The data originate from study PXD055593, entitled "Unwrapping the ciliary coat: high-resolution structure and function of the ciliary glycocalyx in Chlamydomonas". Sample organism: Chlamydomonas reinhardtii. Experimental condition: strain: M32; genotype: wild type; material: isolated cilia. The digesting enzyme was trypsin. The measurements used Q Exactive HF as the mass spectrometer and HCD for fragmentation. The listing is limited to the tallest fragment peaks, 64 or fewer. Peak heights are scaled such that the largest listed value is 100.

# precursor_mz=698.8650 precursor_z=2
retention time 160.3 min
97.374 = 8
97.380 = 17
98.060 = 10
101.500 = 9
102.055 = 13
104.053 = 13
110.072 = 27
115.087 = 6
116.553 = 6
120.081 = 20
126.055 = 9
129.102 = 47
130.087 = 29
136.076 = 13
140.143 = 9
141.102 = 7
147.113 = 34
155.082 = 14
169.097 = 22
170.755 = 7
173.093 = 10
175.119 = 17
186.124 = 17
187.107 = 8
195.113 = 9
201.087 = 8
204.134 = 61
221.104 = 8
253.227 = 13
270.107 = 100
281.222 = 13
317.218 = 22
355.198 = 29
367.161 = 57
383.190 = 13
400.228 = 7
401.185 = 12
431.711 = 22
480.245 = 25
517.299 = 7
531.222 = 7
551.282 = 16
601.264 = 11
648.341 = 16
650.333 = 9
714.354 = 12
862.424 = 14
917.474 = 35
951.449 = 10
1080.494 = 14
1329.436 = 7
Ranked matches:
* PPGDLPAMTAELGK (0.99)
Chemical formula: C61H101N15O20S | Error: +6.2 ppm | Bonds covered: 9 of 13 | Protein's organism: Chlamydomonas reinhardtii | Observed mass: 1395.715 Da | Specificity: one end was not made by the enzyme | Order not fixed by the main ion series: G3-D4, P6-A7, M8-T9, A10-E11
Annotation: 102.055 -> imm(E) | 104.053 -> imm(M) | 129.102 -> y1-H2O | 130.087 -> y1-NH3 | 147.113 -> y1 | 186.124 -> y2-H2O | 187.107 -> y2-NH3 | 195.113 -> b2 | 204.134 -> y2 | 270.107 -> internal PGD | 317.218 -> y3 | 367.161 -> b4 | 383.190 -> internal PGDL | 401.185 -> internal PAMT | 480.245 -> b5 | 517.299 -> y5 | 551.282 -> internal PGDLPA | 601.264 -> internal PAMTAE | 648.341 -> b7 | 650.333 -> y13²⁺ | 917.474 -> y9 | 1080.494 -> b11